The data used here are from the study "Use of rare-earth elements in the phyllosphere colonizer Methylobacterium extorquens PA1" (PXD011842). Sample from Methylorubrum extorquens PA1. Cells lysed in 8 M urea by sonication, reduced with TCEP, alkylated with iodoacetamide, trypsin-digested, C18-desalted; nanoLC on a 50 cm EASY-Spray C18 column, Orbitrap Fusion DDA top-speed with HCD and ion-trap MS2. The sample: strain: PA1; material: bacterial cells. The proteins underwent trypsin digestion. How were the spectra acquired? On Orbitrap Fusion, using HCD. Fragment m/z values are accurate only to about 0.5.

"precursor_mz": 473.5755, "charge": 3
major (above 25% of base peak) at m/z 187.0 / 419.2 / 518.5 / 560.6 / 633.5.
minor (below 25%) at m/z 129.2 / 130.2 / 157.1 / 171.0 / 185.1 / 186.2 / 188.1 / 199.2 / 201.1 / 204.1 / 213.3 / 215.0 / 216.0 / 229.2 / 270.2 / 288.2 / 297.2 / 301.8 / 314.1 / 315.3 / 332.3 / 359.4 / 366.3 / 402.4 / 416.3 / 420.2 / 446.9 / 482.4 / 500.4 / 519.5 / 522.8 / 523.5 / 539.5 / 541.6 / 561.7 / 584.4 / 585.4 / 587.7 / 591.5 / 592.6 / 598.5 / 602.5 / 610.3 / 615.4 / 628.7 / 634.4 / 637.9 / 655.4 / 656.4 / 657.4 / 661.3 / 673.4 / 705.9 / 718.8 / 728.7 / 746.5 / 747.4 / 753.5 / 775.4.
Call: NTVTGEALDVSQGK, probability 0.99
Modified residues: none
Elemental formula: C58H99N17O24
Precursor mass error: -0.2 ppm
Matched intensity: 44%
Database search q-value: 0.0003
Residues whose order the peaks leave open: N1-T2, G5-A7, G13-K14
Fragment assignments: 129.2 (y1-H2O+), 199.2 (b2-NH3+), 204.1 (y2+), 216.0 (b2+), 297.2 (b3-H2O+), 315.3 (b3+), 332.3 (y3+), 402.4 (y4-NH3+), 416.3 (b4+), 419.2 (y4+), 420.2 (y4+ iso1), 500.4 (y5-H2O+), 518.5 (y5+), 519.5 (y5+ iso1), 584.4 (b6-H2O+), 602.5 (b6+ or y12++), 615.4 (y6-H2O+), 633.5 (y6+), 634.4 (y6+ iso1), 673.4 (b7+), 746.5 (y7+), 747.4 (y7+ iso1)